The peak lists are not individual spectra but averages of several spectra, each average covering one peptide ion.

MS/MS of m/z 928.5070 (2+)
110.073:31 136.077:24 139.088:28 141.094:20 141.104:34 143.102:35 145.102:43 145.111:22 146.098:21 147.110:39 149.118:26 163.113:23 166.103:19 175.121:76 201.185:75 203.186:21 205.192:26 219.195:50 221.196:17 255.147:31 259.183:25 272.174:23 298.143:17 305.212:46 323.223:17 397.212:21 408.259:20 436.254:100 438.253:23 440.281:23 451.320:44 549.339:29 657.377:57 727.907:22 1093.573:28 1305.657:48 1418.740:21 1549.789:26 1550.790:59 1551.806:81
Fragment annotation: 175.121 -> y1 +R, 727.907 -> y13(2+), 1549.789 -> b12-NH3, 136.077 -> immonium Y, 305.212 -> cleaved tag
Possible identities:
  [iTRAQ8plex]-PSTYASIISTIQDR (low)

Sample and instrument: The origin of the sample is Escherichia coli. Fragmented by HCD.